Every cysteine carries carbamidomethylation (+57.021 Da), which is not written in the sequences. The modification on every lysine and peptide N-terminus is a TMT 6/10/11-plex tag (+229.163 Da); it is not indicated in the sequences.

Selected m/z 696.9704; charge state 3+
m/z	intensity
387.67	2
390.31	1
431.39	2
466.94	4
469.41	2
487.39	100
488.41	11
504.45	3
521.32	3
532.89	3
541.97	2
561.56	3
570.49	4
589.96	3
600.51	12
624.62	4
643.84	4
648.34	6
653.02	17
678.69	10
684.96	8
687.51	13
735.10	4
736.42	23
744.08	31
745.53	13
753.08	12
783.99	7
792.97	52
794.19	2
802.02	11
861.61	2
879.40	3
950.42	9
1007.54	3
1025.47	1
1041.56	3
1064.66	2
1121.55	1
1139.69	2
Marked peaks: 390.31 is y3 +SQR | 487.39 is y4 +P | 687.51 is y6 +SL | 744.08 is y7 +G | 1025.47 is y10 +GGS[+79.9663] | 541.97 is y11 2+ +G | 1139.69 is y12 +G | 570.49 is y12 2+ | 648.34 is b5 | 879.40 is b8 +SGS | 950.42 is b9 +A | 1007.54 is b10 +G | 1064.66 is b11 +G | 1121.55 is b12 +G | 589.96 is b13 2+ +G | 745.53 is b16 2+ +S[+79.9663]GS | 1041.56 is y12-H3PO4 | 521.32 is y12-H3PO4 2+ | 624.62 is b14-H3PO4 2+ | 653.02 is b15-H3PO4 2+ | 736.42 is b16-H2O 2+ | 753.08 is b17-H3PO4 2+ | 600.51 is y5 or y14-H3PO4 2+
Shortlist: {"GGGSCSGSAGGGGS[+79.9663]GSLPSQR": "high"}
Elemental formula: C74[13C]4H131N27[15N]O35PS
Calculated mass: 2087.8895 Da
Error: -0.0 ppm
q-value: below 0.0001
Protein's organism: Homo sapiens
Observed mass: 2087.889 Da
Stretches of unproven order: G1-C5, S6-S8, S19-R21

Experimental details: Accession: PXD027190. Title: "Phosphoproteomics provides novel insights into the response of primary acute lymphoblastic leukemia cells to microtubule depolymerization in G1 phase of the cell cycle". The sample material stems from Homo sapiens. Recorded for this sample: strain: ALL-5 primary acute lymphoblastic leukemia cells; material: cells (G1 phase, elutriated); health: acute lymphoblastic leukemia; medium: Iscove's Modified Dulbecco's Medium with supplements; extract: phosphopeptide enriched (TiO2 and Fe-NTA). Protease for the digest: trypsin. Data were collected on Orbitrap Fusion Lumos. Expect fragment mass errors of up to 0.5 m/z.